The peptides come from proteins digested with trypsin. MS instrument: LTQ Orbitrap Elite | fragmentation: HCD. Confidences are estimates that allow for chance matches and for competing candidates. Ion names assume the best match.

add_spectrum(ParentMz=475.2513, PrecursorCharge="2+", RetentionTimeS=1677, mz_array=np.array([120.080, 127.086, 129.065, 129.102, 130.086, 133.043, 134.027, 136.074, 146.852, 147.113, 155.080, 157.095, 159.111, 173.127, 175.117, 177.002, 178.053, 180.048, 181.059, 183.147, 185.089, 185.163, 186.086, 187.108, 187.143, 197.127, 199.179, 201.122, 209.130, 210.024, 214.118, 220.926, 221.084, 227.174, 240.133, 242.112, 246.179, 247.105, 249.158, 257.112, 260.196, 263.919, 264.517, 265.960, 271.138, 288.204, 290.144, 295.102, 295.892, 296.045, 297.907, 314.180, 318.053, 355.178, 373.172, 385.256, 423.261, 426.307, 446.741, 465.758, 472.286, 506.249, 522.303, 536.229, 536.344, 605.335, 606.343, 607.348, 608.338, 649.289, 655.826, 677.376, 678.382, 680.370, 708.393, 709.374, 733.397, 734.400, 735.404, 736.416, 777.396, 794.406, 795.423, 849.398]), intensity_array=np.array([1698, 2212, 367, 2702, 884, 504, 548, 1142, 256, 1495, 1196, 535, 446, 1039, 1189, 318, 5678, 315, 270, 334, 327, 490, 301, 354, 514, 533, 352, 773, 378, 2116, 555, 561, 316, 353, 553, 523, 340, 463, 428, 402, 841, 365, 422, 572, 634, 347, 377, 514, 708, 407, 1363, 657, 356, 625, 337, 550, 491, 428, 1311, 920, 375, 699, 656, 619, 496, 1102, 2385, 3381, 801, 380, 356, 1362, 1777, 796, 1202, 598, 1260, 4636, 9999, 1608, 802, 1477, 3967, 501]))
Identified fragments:
y7: 795.423
y1-H2O: 129.102
a2: 127.086
y1: 147.113
y8^2: 446.741
y6: 708.393
b2: 155.080
imm(Y): 136.074
y1-NH3: 130.086
y2: 260.196
a3: 214.118
b3: 242.112
y4: 536.344
y3: 423.261
Peptide matches:
1. GPSGDLYIK	very high
Formula: C43H68N10O14
Calculated monoisotopic mass: 948.4916 Da
Error: -3.8 ppm
Share of listed intensity explained: 22%
Bonds covered: 7 of 8
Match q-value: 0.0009
Precursor neutral mass: 948.488 Da